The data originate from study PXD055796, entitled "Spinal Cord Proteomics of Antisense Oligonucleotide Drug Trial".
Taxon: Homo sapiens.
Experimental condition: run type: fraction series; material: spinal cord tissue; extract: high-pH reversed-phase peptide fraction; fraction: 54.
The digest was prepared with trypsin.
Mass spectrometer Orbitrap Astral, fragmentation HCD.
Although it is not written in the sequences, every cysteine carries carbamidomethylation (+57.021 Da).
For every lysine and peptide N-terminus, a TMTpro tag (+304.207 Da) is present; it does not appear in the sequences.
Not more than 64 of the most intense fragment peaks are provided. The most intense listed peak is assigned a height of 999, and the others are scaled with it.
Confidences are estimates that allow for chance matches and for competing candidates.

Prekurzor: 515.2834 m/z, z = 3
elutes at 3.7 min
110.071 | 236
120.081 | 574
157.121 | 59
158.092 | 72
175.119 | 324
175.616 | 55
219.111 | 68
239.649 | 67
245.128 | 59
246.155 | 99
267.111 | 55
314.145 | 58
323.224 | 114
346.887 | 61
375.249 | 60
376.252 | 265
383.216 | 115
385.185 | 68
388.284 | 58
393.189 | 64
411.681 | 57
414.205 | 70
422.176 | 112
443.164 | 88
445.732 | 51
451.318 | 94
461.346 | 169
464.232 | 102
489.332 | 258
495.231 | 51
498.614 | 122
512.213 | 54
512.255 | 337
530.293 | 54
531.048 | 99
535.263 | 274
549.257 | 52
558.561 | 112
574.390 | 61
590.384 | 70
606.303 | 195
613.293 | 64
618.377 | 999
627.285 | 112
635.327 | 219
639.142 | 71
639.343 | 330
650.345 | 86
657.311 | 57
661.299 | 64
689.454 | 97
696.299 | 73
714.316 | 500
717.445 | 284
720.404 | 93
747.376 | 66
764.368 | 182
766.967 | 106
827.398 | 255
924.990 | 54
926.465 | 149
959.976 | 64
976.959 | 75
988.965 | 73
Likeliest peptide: AIEVLSDEHAR
Certainty: 99%
Elemental formula: C60[13C]7H111N17[15N]2O22; Calculated monoisotopic mass: 1542.8327 Da; Precursor error: -2.8 ppm; Intensity explained: 51%; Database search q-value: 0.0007; Precursor neutral mass: 1542.828 Da; Order taken from the database: none
Marked peaks: {"618.38": "b3", "714.32": "y6", "512.26": "y4", "175.12": "y1", "717.45": "b4", "376.25": "b1", "489.33": "b2", "827.40": "y7", "110.07": "imm(H)", "461.35": "a2", "926.47": "y8", "383.22": "y3", "627.29": "y5", "246.16": "y2", "689.45": "a4", "696.30": "y6-H2O", "158.09": "y1-NH3", "414.21": "y7^2", "590.38": "a3", "314.15": "y5^2", "267.11": "internal EH", "495.23": "y4-NH3"}